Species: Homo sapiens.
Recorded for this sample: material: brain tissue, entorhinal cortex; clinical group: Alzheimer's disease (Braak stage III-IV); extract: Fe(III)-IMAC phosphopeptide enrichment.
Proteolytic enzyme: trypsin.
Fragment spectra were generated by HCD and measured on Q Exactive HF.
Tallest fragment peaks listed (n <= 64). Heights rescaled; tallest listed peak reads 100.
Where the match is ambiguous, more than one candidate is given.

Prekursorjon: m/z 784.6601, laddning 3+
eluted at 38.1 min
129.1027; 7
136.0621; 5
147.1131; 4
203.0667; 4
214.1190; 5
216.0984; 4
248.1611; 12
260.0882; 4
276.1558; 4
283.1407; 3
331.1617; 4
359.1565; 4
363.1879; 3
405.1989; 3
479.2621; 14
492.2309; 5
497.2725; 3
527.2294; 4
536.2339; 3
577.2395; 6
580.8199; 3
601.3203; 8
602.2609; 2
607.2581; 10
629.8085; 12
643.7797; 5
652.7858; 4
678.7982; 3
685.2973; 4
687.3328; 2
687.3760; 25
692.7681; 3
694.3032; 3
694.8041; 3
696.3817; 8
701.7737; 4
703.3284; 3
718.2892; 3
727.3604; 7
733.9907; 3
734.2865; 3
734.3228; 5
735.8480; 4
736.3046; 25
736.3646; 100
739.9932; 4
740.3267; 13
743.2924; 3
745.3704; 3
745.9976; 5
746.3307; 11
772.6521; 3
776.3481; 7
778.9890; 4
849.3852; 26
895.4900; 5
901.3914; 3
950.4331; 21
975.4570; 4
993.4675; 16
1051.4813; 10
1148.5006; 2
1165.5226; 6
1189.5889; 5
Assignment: SDGVKESS(ph)ESTNTTIEDEDTK, moderate, 65%; or SDGVKESSES(ph)TNTTIEDEDTK, very low, 25%; or SDGVKESSEST(ph)NTTIEDEDTK, very low, 5%
Same sequence; the site is what is uncertain.
Protein match: Calcium/calmodulin-dependent protein kinase type II subunit alpha (CAMK2A, Q9UQM7); Position in protein: 324-344; Organism: Homo sapiens; Precursor neutral mass: 2350.958 Da
Assignments (first sequence):
147.1131  y1
248.1611  y2
363.1879  y3
492.2309  y4
607.2581  y5
736.3046  y6
849.3852  y7
950.4331  y8
1051.4813  y9
1165.5226  y10
203.0667  b2
260.0882  b3
359.1565  b4
703.3284  b7
701.7737  b13++
129.1027  y1-H2O
718.2892  y6-H2O
1148.5006  y10-NH3
901.3914  b9-H3PO4
602.2609  b12-H3PO4++
652.7858  b13-H3PO4++
692.7681  b13-H2O++
743.2924  b14-H2O++
331.1617  a4
778.9890  prec-NH3+++